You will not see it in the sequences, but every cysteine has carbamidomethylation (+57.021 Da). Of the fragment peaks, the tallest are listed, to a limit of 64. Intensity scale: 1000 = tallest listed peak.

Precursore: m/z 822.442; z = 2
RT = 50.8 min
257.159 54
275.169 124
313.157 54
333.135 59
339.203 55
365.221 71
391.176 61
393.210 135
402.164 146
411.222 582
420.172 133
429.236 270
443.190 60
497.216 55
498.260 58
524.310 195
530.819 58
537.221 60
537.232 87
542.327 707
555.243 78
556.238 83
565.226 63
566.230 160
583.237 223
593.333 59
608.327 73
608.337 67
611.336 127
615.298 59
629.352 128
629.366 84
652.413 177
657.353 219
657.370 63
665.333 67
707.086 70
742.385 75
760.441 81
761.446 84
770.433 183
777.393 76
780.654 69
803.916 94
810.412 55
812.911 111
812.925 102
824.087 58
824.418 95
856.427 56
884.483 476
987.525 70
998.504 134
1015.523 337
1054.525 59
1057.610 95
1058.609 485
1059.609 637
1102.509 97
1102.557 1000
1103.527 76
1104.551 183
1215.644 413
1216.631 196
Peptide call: EISVISMNLDPAVQK
Posterior probability: 99%
PTMs: none; Calculated monoisotopic mass: 1642.8600 Da; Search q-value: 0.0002; Protein: GPN-loop GTPase (NEF87_001887, A0ABY6HQ24); Protein positions: 31-45
Annotation:
257.159 → y2-18
275.169 → y2
411.222 → b4-18
429.236 → b4
524.310 → b5-18
542.327 → b5
608.327 → y11^2
611.336 → b6-18
629.352 → b6
657.353 → y6
742.385 → b7-18
770.433 → y7
856.427 → b8-18
884.483 → y8
987.525 → b9
998.504 → y9-17
1015.523 → y9
1102.557 → b10
1215.644 → y11

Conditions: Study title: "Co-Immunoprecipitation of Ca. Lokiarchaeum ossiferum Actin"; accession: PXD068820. Source species: Candidatus Lokiarchaeum ossiferum. Experimental condition: material: formaldehyde-crosslinked cell lysate; treatment: IgG beads (control); extract: immunoprecipitation, on-bead digest. Digestion protease: trypsin. The instrument used was timsTOF HT.